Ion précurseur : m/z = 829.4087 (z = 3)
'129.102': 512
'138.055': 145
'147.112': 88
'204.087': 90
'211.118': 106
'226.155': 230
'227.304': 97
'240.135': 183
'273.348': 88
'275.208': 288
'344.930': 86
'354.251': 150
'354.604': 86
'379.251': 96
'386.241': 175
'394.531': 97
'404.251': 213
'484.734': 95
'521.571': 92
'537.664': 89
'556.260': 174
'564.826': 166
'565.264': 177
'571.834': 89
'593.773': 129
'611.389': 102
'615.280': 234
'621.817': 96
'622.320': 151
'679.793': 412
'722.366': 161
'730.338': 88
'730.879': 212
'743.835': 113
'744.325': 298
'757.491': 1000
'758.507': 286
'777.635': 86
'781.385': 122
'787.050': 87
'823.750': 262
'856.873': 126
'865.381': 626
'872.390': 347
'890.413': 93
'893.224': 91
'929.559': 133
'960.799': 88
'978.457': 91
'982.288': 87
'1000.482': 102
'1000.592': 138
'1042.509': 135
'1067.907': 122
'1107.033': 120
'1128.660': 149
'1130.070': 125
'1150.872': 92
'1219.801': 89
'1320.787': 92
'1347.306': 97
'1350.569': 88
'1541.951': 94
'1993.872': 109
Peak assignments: 129.102 (y1-H2O) | 147.112 (y1) | 211.118 (b2-NH3) | 275.208 (y2) | 354.251 (PKK internal) | 379.251 (y6++) | 386.241 (y3-H2O) | 404.251 (y3) | 556.260 (b9-H2O++) | 564.826 (y11++) | 565.264 (b9++) | 593.773 (b10++) | 611.389 (PKKEK internal) | 615.280 (b5) | 679.793 (b12++) | 743.835 (b14++) | 744.325 (b6) | 757.491 (y6) | 823.750 (precursor-NH3+++) | 856.873 (b17-NH3++) | 865.381 (b17++) | 872.390 (b7) | 929.559 (y8) | 1000.482 (b8) | 1000.592 (y9) | 1128.660 (y11) | 1130.070 (y21++)
Leading candidate: AREEEEQKEGGDGAAGDPKKEKK
Certainty: firm, 99%
Theoretical neutral mass: 2485.2045 Da
Explained intensity: 60%
Protein match: 28 kDa heat- and acid-stable phosphoprotein (PDAP1, Q13442)
Protein's organism: Homo sapiens

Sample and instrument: organism=Homo sapiens. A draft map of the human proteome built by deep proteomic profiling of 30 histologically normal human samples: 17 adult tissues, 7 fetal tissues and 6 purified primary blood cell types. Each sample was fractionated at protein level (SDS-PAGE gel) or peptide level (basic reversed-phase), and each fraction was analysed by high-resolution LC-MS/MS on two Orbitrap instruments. Recorded for this sample: clinical group: histologically normal; time: fetal; material: gut; extract: basic reversed-phase peptide fractionation; method: basic reversed-phase fractionation, LTQ Orbitrap Elite; fraction: 15. Protein cleavage by trypsin. The technique used to fragment the peptides was HCD.